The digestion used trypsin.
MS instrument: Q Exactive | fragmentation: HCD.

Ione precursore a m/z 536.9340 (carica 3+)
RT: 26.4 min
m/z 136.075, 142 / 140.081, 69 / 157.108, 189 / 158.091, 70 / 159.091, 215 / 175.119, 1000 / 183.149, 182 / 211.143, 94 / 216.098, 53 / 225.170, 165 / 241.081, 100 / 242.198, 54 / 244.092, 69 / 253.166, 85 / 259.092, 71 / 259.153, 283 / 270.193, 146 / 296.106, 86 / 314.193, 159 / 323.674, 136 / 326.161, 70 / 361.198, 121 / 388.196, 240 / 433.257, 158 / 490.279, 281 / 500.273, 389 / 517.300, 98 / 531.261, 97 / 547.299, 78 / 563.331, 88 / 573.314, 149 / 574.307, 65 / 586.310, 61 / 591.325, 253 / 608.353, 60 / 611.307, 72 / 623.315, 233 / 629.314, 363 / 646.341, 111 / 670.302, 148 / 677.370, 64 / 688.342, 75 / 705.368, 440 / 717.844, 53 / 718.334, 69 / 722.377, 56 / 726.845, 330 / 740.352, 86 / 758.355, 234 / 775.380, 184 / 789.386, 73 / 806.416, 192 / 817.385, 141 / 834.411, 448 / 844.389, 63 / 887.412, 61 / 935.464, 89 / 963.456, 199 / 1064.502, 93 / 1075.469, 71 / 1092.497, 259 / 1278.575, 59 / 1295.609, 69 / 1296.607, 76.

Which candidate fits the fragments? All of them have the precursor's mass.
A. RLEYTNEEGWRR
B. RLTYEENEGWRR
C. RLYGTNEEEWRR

Candidate C. A count of matched b and y ions gives 9 for A, 9 for B and 19 for C.

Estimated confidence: firm
Marked peaks: 136.075 (imm(Y)) | 157.108 (y1-H2O) | 158.091 (y1-NH3) | 159.091 (imm(W)) | 175.119 (y1) | 216.098 (TN internal) | 241.081 (EE-H2O internal) | 242.198 (a2) | 244.092 (NE internal) | 253.166 (b2-NH3) | 259.092 (EE internal) | 259.153 (y3++) | 270.193 (b2) | 314.193 (y2-NH3) | 323.674 (y4++) | 388.196 (y5++) | 433.257 (b3) | 490.279 (b4) | 500.273 (y3-NH3) | 517.300 (y3) | 531.261 (precursor-NH3+++) | 563.331 (a5) | 573.314 (b5-H2O) | 591.325 (b5) | 629.314 (y4-NH3) | 646.341 (y4) | 670.302 (y10++) | 677.370 (a6) | 688.342 (b6-NH3) | 705.368 (b6) | 717.844 (b11++) | 718.334 (y11-NH3++) | 726.845 (y11++) | 758.355 (y5-NH3) | 775.380 (y5) | 806.416 (a7) | 817.385 (b7-NH3) | 834.411 (b7) | 935.464 (a8) | 963.456 (b8) | 1064.502 (a9) | 1075.469 (b9-NH3) | 1092.497 (b9) | 1278.575 (b10)